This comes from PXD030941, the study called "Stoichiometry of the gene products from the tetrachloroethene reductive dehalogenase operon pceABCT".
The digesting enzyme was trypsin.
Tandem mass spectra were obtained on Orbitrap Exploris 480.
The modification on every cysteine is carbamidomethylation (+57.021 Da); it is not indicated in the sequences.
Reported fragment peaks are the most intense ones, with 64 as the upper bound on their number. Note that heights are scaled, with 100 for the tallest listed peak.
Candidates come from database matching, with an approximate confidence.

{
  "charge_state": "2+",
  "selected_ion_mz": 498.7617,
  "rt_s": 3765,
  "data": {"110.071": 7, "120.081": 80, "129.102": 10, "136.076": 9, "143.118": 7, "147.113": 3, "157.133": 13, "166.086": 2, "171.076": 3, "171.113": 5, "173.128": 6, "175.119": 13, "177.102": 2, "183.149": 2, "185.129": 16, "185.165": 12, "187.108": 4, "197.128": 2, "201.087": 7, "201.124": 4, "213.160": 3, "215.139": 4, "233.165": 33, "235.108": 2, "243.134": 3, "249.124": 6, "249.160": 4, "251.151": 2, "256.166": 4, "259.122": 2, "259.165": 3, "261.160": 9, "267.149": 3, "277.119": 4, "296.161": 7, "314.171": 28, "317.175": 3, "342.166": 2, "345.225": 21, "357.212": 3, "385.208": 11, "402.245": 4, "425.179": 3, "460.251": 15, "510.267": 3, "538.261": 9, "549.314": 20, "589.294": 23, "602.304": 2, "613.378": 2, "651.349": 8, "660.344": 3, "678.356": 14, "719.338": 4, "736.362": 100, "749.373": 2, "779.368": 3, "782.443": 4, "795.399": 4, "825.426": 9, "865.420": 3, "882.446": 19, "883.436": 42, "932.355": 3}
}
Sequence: LFFEDGLR (0.99)
Mods: none | Precursor error: +1.2 ppm | Bonds covered: 6 of 7 | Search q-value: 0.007 | Neutral mass: 995.509 Da
Identified fragments: imm. F at 120.08; int. GL-CO at 143.12; int. GL at 171.11; y1 at 175.12; a2 at 233.17; int. FE-CO at 249.12; b2 at 261.16; int. FE at 277.12; y3 at 345.23; y4 at 460.25; y5 at 589.29; y6-NH3 at 719.34; y6 at 736.36; y7-H2O at 865.42; y7 at 883.44